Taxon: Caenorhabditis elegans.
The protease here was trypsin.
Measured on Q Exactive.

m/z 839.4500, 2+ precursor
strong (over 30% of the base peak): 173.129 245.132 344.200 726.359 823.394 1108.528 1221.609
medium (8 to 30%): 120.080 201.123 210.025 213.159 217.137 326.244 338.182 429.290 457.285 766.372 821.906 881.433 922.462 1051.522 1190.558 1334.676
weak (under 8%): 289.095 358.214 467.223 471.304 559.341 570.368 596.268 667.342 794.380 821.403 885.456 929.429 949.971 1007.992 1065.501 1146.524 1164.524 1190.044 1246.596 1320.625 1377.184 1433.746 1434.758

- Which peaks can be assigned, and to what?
  338.182 -> y2 +YR, 467.223 -> y3 +E, 596.268 -> y4 +E, 766.372 -> y6 +GI, 823.394 -> y7 +G, 922.462 -> y8 +V, 1108.528 -> y10 +GE, 1221.609 -> y11 +L, 245.132 -> b2 +MI, 344.200 -> b3 +V, 457.285 -> b4 +L, 570.368 -> b5 +L, 217.137 -> a2, 429.290 -> a4, 213.159 -> IV internal, 326.244 -> IVL internal

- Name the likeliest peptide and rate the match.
  - MIVLLGEVGGIEEYR - 99%

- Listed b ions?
  b2, b3, b4 and b5.

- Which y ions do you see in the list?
  y2, y3, y4, y6, y7, y8, y10 and y11.